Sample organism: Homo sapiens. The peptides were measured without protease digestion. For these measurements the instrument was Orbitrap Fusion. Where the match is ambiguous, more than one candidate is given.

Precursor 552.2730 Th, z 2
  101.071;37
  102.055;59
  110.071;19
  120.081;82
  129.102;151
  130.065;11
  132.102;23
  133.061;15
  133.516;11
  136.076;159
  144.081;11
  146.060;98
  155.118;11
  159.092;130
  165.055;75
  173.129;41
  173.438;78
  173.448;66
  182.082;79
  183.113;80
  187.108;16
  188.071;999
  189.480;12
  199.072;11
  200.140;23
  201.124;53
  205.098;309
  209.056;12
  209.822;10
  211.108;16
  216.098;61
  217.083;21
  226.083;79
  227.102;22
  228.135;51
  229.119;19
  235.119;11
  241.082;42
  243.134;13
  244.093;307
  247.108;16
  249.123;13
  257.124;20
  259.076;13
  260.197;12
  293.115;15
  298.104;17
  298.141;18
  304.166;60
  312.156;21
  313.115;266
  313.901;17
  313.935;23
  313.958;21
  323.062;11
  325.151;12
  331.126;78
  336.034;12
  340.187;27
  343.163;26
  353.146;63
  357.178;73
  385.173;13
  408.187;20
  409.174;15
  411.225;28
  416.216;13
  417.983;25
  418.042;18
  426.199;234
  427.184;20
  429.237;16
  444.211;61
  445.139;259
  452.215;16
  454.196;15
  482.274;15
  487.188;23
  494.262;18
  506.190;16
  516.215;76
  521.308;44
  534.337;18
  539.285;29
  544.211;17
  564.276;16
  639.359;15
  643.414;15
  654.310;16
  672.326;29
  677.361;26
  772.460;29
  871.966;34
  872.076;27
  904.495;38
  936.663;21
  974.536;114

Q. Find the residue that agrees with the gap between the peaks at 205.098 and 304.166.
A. A gap of 99.068 fits valine (V), residue mass 99.068.

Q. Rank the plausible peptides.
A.
1) NESILDQVW [almost certain]

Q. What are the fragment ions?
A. 205.098 y1+ +W, 304.166 y2+ +V, 244.093 b2+ +NE, 331.126 b3+ +S, 444.211 b4+ +I, 672.326 b6+ +LD, 226.083 b2-H2O+, 313.115 b3-H2O+, 426.199 b4-H2O+, 427.184 b4-NH3+, 539.285 b5-H2O+, 654.310 b6-H2O+, 216.098 a2+, 416.216 a4+, 343.163 int(DQV), 357.178 int(LDQ), 429.237 int(SILD), 101.071 imm Q, 102.055 imm E, 159.092 imm W

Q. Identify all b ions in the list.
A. b2, b3, b4 and b6.

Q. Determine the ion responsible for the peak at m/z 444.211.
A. m/z: 444.211 | Ion: b4+ | Description: the first 4 residues (NESI), charge 1+